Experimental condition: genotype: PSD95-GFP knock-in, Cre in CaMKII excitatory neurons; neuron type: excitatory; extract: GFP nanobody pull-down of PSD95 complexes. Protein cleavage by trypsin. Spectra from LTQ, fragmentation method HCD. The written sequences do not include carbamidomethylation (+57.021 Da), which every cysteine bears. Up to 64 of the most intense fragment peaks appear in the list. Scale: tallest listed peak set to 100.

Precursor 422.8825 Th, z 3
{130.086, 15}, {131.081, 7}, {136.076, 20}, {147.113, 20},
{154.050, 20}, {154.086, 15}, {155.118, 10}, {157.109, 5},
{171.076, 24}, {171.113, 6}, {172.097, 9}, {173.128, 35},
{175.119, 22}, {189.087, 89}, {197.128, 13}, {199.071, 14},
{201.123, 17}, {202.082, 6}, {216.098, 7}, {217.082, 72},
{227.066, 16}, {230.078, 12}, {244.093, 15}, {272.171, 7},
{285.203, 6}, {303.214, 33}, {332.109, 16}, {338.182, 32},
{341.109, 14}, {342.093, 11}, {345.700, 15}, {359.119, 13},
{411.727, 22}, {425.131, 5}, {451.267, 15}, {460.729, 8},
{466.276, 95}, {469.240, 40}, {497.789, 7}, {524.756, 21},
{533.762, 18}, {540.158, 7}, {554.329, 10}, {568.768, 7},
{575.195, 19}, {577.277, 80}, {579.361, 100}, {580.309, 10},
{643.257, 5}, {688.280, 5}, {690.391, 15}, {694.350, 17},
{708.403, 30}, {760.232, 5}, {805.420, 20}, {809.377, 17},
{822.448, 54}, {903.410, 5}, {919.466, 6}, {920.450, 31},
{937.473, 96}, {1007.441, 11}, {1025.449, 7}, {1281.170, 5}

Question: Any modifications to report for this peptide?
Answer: None.

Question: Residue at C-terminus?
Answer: Lysine, K.

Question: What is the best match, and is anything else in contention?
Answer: LSEDNELYRK
P(correct): 99%

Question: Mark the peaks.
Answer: {"579.36": "y4", "937.47": "y7", "466.28": "y3", "189.09": "internal-SE-CO", "577.28": "y9(2+)", "217.08": "internal-SE", "822.45": "y6", "469.24": "y7(2+)", "173.13": "a2", "303.21": "y2", "920.45": "y7-NH3", "708.40": "y5", "411.73": "y6(2+)", "524.76": "y8-H2O(2+)", "136.08": "imm Y", "805.42": "y6-NH3", "147.11": "y1", "533.76": "y8(2+)", "201.12": "b2", "332.11": "internal-SED", "345.70": "y5-H2O(2+)", "244.09": "internal-NE", "690.39": "y5-H2O", "130.09": "y1-NH3", "341.11": "internal-EDN-H2O", "199.07": "internal-SE-H2O", "359.12": "internal-EDN", "230.08": "internal-DN", "460.73": "y7-NH3(2+)", "216.10": "internal-NE-CO", "568.77": "y9-NH3(2+)", "285.20": "y2-H2O", "202.08": "internal-DN-CO", "919.47": "y7-H2O", "688.28": "b6"}

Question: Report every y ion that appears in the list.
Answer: y1, y2, y3, y4, y5, y6, y7, y8 and y9.

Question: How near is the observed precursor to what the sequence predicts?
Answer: The calculated m/z is 422.8823, so the error is +0.4 ppm.